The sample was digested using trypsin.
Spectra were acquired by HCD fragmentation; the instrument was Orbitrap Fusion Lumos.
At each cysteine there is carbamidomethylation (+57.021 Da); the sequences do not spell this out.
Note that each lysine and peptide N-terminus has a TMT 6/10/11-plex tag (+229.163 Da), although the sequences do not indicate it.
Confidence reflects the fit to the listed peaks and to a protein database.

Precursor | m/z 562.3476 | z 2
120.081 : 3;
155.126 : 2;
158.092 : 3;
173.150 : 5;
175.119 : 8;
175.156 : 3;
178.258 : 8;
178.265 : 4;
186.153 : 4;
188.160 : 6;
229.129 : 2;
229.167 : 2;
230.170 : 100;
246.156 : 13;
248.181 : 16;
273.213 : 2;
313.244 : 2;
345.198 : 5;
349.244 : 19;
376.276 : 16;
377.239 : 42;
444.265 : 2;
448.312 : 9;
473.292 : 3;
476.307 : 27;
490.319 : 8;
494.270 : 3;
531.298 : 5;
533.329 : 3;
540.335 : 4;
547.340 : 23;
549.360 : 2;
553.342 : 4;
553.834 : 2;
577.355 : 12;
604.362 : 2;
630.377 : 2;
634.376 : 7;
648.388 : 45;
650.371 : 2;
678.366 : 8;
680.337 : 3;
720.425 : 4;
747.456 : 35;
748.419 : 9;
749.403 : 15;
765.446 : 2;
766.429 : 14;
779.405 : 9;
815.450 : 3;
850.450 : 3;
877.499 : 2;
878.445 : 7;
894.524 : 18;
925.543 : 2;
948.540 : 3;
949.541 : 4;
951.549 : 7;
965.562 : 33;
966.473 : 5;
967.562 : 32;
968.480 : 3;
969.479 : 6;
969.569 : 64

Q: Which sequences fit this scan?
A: FLGSGGK (90%)

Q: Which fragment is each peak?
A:
m/z 376.276: y1
m/z 577.355: y4
m/z 747.456: y6
m/z 377.239: b1
m/z 490.319: b2
m/z 547.340: b3
m/z 634.376: b4
m/z 748.419: b6
m/z 473.292: y3-NH3
m/z 349.244: a1
m/z 720.425: a6
m/z 553.342: prec-H2O²⁺
m/z 553.834: prec-NH3²⁺
m/z 120.081: Imm-F
m/z 230.170: cleaved tag

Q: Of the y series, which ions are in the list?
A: y1, y4 and y6.